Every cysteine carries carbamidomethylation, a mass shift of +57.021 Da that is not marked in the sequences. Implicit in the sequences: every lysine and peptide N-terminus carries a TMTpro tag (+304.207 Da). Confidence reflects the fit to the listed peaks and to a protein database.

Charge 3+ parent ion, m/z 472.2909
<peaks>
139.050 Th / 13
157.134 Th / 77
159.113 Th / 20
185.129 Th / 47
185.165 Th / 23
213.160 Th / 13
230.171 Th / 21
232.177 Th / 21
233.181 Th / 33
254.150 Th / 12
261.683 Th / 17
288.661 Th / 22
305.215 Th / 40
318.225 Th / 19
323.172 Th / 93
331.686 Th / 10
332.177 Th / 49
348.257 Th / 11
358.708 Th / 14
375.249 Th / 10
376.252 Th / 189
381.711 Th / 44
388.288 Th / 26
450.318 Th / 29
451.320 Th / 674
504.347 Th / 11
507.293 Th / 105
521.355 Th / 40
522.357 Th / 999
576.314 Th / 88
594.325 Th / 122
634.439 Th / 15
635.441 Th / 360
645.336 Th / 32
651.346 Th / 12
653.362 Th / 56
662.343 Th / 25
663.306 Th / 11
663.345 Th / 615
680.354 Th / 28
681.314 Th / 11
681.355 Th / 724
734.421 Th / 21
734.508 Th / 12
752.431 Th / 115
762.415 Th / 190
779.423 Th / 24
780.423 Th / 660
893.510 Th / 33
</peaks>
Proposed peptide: AMSSVLAK - 99%
Molecular formula: C50[13C]14H113N11[15N]4O17S | Precursor error: -0.1 ppm | Matched intensity: 89% | Protein match: Eukaryotic translation initiation factor 3 subunit A (Eif3a, P23116) | Position in protein: 525-532
Identified fragments:
int. LA-CO 157.134
int. LA 185.129
int. VL-CO 185.165
int. VL 213.160
y2++ 261.683
whole tag 305.215
y3++ 318.225
a1 348.257
b1 376.252
y1 451.320
y2-H2O 504.347
b2 507.293
y2 522.357
b3-H2O 576.314
b3 594.325
y3 635.441
a4 653.362
b4-H2O 663.345
b4 681.355
y4 734.508
a5 752.431
b5-H2O 762.415
b5 780.423
b6 893.510

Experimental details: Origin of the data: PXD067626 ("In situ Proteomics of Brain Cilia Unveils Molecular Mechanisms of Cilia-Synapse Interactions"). Sample source (organism): Mus musculus. Conditions of this sample: extract: streptavidin-enriched biotinylated proteins; fraction: fraction 10. The sample was digested using trypsin. Spectra were acquired by HCD fragmentation.